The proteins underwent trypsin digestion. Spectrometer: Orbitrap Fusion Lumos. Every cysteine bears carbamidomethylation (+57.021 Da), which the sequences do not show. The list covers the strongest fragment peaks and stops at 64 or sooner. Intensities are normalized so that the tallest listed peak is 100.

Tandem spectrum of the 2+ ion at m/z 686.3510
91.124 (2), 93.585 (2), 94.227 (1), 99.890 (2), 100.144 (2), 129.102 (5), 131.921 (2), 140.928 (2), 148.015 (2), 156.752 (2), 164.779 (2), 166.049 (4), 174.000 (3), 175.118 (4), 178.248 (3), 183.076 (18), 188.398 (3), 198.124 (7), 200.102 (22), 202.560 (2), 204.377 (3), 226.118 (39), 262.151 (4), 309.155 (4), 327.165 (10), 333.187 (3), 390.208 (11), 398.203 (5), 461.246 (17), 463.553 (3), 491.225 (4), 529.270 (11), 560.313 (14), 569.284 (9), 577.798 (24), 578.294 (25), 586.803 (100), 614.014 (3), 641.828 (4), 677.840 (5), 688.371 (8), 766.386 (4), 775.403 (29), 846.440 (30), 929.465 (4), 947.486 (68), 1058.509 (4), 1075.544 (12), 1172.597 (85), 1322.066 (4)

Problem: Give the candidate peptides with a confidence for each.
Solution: AQPQTASQVAGASR (confidence 99%)

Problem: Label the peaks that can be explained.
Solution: 586.803 is y12^2+, 1172.597 is y12, 947.486 is y10, 226.118 is QP internal, 846.440 is y9, 775.403 is y8, 578.294 is y12-17^2+, 577.798 is y12-18^2+, 200.102 is b2, 183.076 is b2-17, 461.246 is y5, 560.313 is y6, 1075.544 is y11, 390.208 is y4, 529.270 is y11-18^2+, 327.165 is PQT internal, 688.371 is y7, 198.124 is QP-28 internal, 398.203 is PQTA internal, 677.840 is parent-17^2+, 1058.509 is y11-17, 641.828 is y13-18^2+, 309.155 is PQT-18 internal, 262.151 is y2, 175.118 is y1, 333.187 is y3

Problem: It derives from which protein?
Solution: DNA polymerase III subunit gamma/tau (dnaX, A0A2M8TRD9), residues 390 to 403.

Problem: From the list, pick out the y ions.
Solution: y1, y2, y3, y4, y5, y6, y7, y8, y9, y10, y11 and y12.

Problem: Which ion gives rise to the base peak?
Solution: You are looking at y12^2+ at m/z 586.803, which corresponds to the last 12 residues (PQTASQVAGASR), charge 2+.